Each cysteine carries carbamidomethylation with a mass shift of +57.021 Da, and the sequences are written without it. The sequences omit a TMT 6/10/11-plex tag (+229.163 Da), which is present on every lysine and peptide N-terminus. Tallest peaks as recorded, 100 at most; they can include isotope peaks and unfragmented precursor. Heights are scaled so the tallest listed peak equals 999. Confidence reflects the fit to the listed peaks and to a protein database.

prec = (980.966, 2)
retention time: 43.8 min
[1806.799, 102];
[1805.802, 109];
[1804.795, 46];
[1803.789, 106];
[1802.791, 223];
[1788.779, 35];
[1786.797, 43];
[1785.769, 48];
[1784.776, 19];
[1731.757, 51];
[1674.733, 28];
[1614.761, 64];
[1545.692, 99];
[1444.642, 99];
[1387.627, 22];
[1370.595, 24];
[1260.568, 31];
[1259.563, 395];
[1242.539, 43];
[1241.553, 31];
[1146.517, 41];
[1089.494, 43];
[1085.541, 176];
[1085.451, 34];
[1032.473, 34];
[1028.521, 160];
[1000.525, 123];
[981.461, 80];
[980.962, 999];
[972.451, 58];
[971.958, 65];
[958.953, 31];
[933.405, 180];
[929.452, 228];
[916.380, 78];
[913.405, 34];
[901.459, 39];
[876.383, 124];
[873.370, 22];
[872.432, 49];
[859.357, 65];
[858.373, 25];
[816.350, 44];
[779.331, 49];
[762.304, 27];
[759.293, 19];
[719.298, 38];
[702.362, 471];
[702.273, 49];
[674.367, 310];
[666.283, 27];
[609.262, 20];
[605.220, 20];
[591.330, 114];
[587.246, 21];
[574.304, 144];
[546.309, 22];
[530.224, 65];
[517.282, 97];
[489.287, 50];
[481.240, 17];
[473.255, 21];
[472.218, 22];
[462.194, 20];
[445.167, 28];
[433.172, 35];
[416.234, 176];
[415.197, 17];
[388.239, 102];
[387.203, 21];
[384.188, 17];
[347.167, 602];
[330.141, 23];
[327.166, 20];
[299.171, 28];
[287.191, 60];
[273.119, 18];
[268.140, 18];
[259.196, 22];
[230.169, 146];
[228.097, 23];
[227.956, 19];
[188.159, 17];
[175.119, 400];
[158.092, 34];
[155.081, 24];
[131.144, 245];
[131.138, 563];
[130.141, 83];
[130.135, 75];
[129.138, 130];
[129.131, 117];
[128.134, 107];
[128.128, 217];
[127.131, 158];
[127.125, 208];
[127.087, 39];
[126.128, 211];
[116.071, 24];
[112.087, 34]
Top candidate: GETGQP(ox)GGVGPP(ox)GFDGDR
Conf.: 90%
PTMs: oxidation on P6 and oxidation on P12 | Molecular formula: C79[13C]4H126N23[15N]O31 | Explained intensity: 87% | Observed mass: 1959.917 Da | Stretches of unproven order: G16-D17
Ion assignments: imm R-NH3 = 112.087, tag reporter = 126.128, internal GP-CO = 127.087, tag reporter = 127.125, tag reporter = 127.131, tag reporter = 128.128, tag reporter = 128.134, tag reporter = 129.131, tag reporter = 129.138, tag reporter = 130.135, tag reporter = 130.141, tag reporter = 131.138, tag reporter = 131.144, internal GP = 155.081, y1-NH3 = 158.092, y1 = 175.119, internal P(ox)GG = 228.097, cleaved tag = 230.169, a1 = 259.196, y2-NH3 = 273.119, b1 = 287.191, internal P(ox)GGV = 327.166, y3-NH3 = 330.141, y3 = 347.167, internal P(ox)GGVG = 384.188, a2 = 388.239, internal PP(ox)GF = 415.197, b2 = 416.234, internal P(ox)GFD = 433.172, y4-NH3 = 445.167, y4 = 462.194, internal P(ox)GGVGP = 481.240, a3 = 489.287, b3 = 517.282, internal PP(ox)GFD = 530.224, a4 = 546.309, b4 = 574.304, internal PP(ox)GFDG = 587.246, internal P(ox)GFDGD = 605.220, y5 = 609.262, y6 = 666.283, a5 = 674.367, b5 = 702.362, y7-NH3 = 762.304, y7 = 779.331, y8-H2O = 858.373, y8-NH3 = 859.357, b7 = 872.432, y8 = 876.383, a8 = 901.459, y9-NH3 = 916.380, b8 = 929.452, y9 = 933.405, prec-H2O^2 = 971.958, prec-H2O^2 iso1 = 972.451, prec^2 = 980.962, prec^2 iso1 = 981.461, a9 = 1000.525, b9 = 1028.521, y10 = 1032.473, b10 = 1085.541, y11 = 1089.494, y12 = 1146.517, y13-H2O = 1241.553, y13-NH3 = 1242.539, y13 = 1259.563, y13 iso1 = 1260.568, y14-NH3 = 1370.595, y14 = 1387.627, y15 = 1444.642, y16 = 1545.692, b15 = 1614.761, y17 = 1674.733, b17 = 1786.797

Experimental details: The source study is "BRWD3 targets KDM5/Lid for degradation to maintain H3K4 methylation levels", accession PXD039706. Species: Drosophila melanogaster. Experimental condition: material: embryos; time: 18-24 h after egg laying; extract: anti-HA immunoprecipitation; mixed conditions: BRWD3-HA IP and Oregon-R control IP, 3 replicates each. Cleaved with trypsin. The measurements used Orbitrap Fusion as the mass spectrometer and HCD for fragmentation.